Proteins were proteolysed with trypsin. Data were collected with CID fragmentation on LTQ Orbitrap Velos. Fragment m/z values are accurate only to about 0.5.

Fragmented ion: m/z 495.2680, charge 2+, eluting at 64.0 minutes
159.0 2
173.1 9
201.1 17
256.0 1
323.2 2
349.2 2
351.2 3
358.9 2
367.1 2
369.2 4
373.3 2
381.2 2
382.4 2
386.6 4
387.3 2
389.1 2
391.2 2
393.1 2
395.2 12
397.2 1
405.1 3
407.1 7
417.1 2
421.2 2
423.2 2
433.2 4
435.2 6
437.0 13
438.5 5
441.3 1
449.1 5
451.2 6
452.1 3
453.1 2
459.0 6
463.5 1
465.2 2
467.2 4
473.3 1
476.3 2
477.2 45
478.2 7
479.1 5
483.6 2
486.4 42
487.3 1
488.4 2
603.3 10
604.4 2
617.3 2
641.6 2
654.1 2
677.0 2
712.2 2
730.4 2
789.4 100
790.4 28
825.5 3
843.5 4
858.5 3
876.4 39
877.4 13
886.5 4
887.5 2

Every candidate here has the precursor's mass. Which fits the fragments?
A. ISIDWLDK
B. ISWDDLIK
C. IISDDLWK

Choose B, ISWDDLIK. A count of matched b and y ions gives 6 for A, 12 for B and 4 for C.

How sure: 0.99
Fragment ions: 159.0 = immonium W, 173.1 = a2, 201.1 = b2, 369.2 = b3-H2O, 373.3 = y3, 387.3 = b3, 395.2 = y6(2+), 486.4 = prec-H2O(2+), 488.4 = y4, 603.3 = y5, 604.4 = y5 M+1, 617.3 = b5, 730.4 = b6, 789.4 = y6, 790.4 = y6 M+1, 825.5 = b7-H2O, 843.5 = b7, 858.5 = y7-H2O, 876.4 = y7, 877.4 = y7 M+1